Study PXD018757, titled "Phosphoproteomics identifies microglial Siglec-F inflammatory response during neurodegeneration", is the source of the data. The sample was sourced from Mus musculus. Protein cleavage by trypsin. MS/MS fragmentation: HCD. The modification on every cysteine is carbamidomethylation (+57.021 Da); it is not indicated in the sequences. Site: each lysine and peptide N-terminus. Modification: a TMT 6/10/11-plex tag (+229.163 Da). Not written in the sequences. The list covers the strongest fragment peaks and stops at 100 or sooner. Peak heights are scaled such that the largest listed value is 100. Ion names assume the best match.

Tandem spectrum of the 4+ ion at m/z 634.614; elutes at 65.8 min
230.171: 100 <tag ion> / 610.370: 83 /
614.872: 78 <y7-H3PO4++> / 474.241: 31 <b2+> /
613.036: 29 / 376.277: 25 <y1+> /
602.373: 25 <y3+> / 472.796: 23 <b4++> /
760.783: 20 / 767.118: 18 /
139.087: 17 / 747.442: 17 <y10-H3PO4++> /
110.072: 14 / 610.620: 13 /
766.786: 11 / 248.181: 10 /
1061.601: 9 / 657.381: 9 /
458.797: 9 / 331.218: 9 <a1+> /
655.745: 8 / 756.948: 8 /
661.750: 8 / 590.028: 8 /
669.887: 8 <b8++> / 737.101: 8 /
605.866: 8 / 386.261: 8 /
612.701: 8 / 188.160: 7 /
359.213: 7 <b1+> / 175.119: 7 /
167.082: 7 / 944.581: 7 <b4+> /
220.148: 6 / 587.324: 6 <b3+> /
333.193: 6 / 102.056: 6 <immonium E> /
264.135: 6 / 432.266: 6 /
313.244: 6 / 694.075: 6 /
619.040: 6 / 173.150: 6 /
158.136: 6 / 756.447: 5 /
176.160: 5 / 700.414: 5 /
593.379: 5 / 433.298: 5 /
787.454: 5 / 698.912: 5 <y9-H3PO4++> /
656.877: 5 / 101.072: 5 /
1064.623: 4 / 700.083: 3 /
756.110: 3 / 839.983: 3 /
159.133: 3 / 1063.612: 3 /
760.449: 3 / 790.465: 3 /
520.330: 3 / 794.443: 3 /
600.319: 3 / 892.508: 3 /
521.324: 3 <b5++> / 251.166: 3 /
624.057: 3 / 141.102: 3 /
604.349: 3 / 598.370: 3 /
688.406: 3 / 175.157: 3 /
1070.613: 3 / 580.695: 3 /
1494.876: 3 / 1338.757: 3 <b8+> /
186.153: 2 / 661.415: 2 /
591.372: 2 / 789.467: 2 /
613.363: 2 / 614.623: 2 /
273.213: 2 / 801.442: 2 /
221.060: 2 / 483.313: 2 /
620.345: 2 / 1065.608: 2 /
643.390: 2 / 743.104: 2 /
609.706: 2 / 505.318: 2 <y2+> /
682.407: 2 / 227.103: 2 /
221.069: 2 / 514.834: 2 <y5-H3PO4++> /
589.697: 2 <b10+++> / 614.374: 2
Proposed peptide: EDIKPPAEAKS(ph)PEK, 99%
Elemental formula: C99[13C]16H192N21[15N]4O35P | Calculated mass: 2534.4168 Da | Matched intensity: 40% | Cleavages seen: 10 of 13 | Protein match: Neurofilament heavy polypeptide (Nefh, P19246) | Observed mass: 2534.427 Da